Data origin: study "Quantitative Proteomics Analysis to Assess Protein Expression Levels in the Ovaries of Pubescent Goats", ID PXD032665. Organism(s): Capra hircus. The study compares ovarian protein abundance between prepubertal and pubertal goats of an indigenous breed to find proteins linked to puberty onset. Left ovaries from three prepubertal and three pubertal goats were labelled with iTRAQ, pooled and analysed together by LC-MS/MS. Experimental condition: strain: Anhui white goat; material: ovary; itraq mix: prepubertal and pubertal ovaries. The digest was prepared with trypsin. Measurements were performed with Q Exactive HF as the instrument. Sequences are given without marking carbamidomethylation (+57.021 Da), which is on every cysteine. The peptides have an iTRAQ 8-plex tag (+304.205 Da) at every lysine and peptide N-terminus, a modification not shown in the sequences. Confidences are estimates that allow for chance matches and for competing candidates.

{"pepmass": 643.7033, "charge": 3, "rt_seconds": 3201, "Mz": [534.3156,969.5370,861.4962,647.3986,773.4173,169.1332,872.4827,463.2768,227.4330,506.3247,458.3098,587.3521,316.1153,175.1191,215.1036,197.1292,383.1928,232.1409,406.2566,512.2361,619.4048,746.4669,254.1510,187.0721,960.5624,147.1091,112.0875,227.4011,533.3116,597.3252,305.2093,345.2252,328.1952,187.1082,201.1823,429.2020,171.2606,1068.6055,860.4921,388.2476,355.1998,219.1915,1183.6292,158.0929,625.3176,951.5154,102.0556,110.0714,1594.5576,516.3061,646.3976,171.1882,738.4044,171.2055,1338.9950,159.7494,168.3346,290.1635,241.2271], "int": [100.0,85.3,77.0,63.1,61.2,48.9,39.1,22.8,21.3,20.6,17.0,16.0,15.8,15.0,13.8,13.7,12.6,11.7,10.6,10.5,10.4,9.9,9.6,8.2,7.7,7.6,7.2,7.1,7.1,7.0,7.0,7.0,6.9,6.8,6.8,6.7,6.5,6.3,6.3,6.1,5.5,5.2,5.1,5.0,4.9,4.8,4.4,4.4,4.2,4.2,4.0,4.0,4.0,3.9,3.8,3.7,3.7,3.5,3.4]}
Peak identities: 175.1191 (y(1) +R); 232.1409 (y(2) +G); 345.2252 (y(3) +L); 458.3098 (y(4) +L); 587.3521 (y(5) +E); 773.4173 (y(7) +GE); 872.4827 (y(8) +V); 969.5370 (y(9) +P); 1068.6055 (y(10) +V); 1183.6292 (y(11) +D); 406.2566 (b(1) +T); 463.2768 (b(2) +G); 534.3156 (b(3) +A); 647.3986 (b(4) +I); 746.4669 (b(5) +V); 861.4962 (b(6) +D); 960.5624 (b(7) +V); 158.0929 (y(1)-17); 328.1952 (y(3)-17); 951.5154 (y(9)-18); 516.3061 (b(3)-18); 506.3247 (a(3)); 619.4048 (a(4)); 169.1332 (VP-28 internal); 187.0721 (GE internal); 187.1082 (VD-28 internal); 197.1292 (VP internal); 215.1036 (VD internal); 254.1510 (PVG internal); 316.1153 (GEE internal); 383.1928 (PVGE internal); 512.2361 (PVGEE internal); 625.3176 (PVGEEL internal); 102.0556 (imm. E); 112.0875 (imm. R-17)
Possible identities:
  TGAIVDVPVGEELLGR (high, 99%)
PTMs: only the fixed ones | Calculated monoisotopic mass: 1928.0885 Da | Intensity explained: 84% | Order taken from the database: G10-E11